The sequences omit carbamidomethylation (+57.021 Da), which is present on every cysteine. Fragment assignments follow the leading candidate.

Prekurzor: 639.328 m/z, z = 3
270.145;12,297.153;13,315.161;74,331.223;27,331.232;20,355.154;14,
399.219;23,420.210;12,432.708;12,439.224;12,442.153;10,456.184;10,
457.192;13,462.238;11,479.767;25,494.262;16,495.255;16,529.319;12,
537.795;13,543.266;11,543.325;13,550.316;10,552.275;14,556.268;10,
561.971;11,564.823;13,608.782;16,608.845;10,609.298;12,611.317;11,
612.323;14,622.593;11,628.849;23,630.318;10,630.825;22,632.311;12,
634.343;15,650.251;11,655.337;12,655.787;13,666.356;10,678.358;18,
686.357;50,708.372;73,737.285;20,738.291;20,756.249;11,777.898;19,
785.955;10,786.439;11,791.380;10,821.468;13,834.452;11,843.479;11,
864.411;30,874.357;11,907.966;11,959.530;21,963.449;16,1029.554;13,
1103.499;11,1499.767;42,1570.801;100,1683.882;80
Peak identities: [(611.317, "y5"), (708.372, "y6"), (821.468, "y7"), (479.767, "y8^2+"), (1029.554, "y9"), (564.823, "y10^2+"), (628.849, "y12^2+"), (686.357, "y13^2+"), (1499.767, "y14"), (1570.801, "y15"), (1683.882, "y16"), (561.971, "y16^3+"), (907.966, "y17^2+")]
Shortlist:
1. TMLAQDGAVAHLPAHLDR: high, 99%
Modified residues: none
Theoretical neutral mass: 1914.9734 Da
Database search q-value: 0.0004
Organism: Caulobacter vibrioides
Neutral mass: 1914.962 Da
Cleavage: one end was not made by the enzyme
Stretches of unproven order: G7-A8, A14-R18

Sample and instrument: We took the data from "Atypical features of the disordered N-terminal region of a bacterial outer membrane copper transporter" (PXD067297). Organism(s): Caulobacter vibrioides NA1000. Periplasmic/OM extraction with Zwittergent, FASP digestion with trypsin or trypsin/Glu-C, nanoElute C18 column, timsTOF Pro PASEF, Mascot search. Experimental condition: strain: NA1000; medium: PYE. Enzymatic digestion was performed using trypsin. Instrument of acquisition: timsTOF Pro.